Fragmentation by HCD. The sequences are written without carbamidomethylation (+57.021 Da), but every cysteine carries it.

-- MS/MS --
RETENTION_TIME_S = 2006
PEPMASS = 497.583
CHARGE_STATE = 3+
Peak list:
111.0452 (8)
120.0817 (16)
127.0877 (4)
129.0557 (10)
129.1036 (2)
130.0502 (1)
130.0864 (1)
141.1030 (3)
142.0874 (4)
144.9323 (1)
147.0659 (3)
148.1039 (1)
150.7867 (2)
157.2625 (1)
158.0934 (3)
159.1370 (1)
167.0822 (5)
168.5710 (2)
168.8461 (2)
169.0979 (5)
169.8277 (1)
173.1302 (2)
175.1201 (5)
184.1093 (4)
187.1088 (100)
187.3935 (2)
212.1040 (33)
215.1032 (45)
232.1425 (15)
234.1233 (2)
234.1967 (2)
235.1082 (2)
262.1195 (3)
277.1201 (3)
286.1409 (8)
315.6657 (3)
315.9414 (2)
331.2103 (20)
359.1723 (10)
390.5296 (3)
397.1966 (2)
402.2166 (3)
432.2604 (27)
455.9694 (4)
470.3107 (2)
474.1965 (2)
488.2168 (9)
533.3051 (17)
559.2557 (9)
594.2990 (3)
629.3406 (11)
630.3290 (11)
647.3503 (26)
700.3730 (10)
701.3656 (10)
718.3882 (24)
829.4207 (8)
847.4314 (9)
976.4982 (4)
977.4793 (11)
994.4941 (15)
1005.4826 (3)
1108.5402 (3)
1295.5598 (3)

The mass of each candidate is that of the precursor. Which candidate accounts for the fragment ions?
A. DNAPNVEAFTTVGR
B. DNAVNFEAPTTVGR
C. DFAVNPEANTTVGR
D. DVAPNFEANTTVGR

DVAPNFEANTTVGR (D).

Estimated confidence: high, 99%
Peak identities:
* 175.12 = y1
* 232.14 = y2
* 331.21 = y3
* 432.26 = y4
* 533.31 = y5
* 647.35 = y6
* 718.39 = y7
* 847.43 = y8
* 994.49 = y9
* 1108.54 = y10
* 215.10 = b2
* 286.14 = b3
* 158.09 = y1-NH3
* 629.34 = y6-H2O
* 630.33 = y6-NH3
* 315.67 = y6-NH3^2
* 700.37 = y7-H2O
* 701.37 = y7-NH3
* 829.42 = y8-H2O
* 976.50 = y9-H2O
* 977.48 = y9-NH3
* 594.30 = y11-H2O^2
* 187.11 = a2
* 141.10 = int. AP-CO
* 169.10 = int. AP
* 184.11 = int. PN-CO
* 212.10 = int. PN
* 234.12 = int. NF-CO
* 262.12 = int. NF
* 277.12 = int. FE
* 359.17 = int. PNF
* 488.22 = int. PNFE
* 559.26 = int. PNFEA
* 120.08 = imm. F